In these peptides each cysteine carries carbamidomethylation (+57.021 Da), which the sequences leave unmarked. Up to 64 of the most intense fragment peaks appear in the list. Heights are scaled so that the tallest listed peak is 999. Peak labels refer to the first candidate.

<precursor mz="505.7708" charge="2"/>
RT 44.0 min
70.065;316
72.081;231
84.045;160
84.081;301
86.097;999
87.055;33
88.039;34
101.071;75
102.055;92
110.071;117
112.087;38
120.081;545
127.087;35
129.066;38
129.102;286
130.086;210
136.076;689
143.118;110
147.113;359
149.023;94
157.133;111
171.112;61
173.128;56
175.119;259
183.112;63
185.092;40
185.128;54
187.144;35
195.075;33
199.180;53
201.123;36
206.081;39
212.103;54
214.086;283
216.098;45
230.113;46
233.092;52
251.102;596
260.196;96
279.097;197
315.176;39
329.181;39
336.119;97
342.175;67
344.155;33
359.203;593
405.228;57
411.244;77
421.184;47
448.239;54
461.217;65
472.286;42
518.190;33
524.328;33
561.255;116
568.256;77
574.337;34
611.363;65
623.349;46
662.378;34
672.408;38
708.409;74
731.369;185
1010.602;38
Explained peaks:
| m/z | ion |
|---|---|
| 147.113 | y1 |
| 260.196 | y2 |
| 129.102 | y1-H2O |
| 130.086 | y1-NH3 |
| 329.181 | internal TNI |
| 344.155 | internal QTN |
| 84.045 | imm Q-NH3 |
| 84.081 | imm K-NH3 |
| 86.097 | imm L/I |
| 87.055 | imm N |
| 101.071 | imm Q |
| 120.081 | imm F |
Sequence: FM[Oxidation]QTNILK [0.90]
PTMs: oxidation on M2 | Molecular formula: C45H75N11O13S | Calculated monoisotopic mass: 1009.5267 Da | Precursor mass error: +0.4 ppm | Intensity explained: 35% | Bonds covered: 2 of 7 | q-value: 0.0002 | Order taken from the database: F1-I6

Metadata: In terms of species, the sample is from Schistosoma mansoni. Conditions of this sample: material: male posterior third (back end); time: adult, 45 days after mouse infection; sex: male. enzyme=trypsin.